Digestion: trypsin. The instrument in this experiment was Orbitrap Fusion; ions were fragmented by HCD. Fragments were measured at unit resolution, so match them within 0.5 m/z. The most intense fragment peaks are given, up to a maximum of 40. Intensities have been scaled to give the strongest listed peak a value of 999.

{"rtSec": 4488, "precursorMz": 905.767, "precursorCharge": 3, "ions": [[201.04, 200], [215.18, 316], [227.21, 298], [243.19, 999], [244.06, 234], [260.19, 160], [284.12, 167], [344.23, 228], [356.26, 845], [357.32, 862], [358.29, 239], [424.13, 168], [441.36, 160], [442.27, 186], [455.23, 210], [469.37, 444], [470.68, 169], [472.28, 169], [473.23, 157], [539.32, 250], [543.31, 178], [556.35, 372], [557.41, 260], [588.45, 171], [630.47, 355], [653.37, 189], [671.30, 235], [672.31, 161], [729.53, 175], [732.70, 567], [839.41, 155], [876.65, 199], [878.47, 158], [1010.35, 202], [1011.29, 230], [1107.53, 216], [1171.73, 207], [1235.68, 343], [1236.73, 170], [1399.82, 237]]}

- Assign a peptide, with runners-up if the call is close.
  - IELLIDPGTWNPMDEDM[Oxidation]VSADPIK | 85%
- IELLIDPGTWNPM[Oxidation]DEDMVSADPIK | 15%
These differ only in where the modification sits.

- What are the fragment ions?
  215.18 [a2+], 243.19 [b2+], 260.19 [y2+], 356.26 [b3+], 357.32 [y3+], 358.29 [y3+ 13C], 441.36 [a4+], 455.23 [y4-NH3+], 469.37 [b4+], 472.28 [y4+], 543.31 [y5+], 630.47 [y6+], 729.53 [y7+], 732.70 [y13++], 876.65 [y8+], 1010.35 [y18++], 1235.68 [y11+], 1236.73 [y11+ 13C]

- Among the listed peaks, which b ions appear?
  b2, b3 and b4.

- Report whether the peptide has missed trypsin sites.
  No missed cleavages.

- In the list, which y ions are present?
  y2, y3, y4, y5, y6, y7, y8, y11, y13 and y18.